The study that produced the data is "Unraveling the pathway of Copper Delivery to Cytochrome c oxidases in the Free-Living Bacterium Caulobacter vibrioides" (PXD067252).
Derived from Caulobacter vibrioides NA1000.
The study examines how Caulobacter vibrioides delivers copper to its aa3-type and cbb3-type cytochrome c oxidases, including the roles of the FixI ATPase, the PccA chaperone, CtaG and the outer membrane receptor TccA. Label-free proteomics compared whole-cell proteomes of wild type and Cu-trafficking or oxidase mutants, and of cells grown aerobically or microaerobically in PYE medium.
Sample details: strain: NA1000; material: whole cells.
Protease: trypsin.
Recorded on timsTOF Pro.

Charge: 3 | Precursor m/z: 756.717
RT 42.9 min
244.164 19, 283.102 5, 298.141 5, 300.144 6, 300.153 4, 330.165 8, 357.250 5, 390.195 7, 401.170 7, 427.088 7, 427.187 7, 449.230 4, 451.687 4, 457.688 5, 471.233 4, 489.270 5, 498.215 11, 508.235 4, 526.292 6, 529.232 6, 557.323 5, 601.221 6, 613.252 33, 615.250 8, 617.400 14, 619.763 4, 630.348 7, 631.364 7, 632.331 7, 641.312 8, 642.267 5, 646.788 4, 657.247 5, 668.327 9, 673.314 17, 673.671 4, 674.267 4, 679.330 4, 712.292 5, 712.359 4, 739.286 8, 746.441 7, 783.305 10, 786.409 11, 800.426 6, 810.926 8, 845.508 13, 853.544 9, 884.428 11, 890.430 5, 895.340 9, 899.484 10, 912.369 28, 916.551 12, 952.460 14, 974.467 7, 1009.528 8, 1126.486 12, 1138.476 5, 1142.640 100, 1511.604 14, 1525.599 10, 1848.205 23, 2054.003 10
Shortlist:
* ITPDVDADGNQPEAVEFLIPK, secure, 99%
Modified residues: none; Elemental formula: C101H158N24O35; Theoretical neutral mass: 2267.1321 Da; Bonds covered: 11 of 20; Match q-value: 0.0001; Protein match: DNA-directed RNA polymerase subunit beta' (rpoC, Q9AAU1); Position in protein: 1168-1188; Protein's organism: Caulobacter vibrioides; Measured neutral mass: 2267.129 Da; Residues the ladder does not order: I1-T2, P3-V5, D8-Q11, P12-E13, F17-L18, P20-K21
Fragment matches:
mz,ion
244.164,y2
357.250,y3
617.400,y5
746.441,y6
845.508,y7
916.551,y8
1142.640,y10
2054.003,y19
526.292,b5
641.312,b6
712.359,b7
1126.486,b11
298.141,int PEA
300.153,int EAV
489.270,int VEFL
498.215,int PDVDA
673.314,int PEAVEF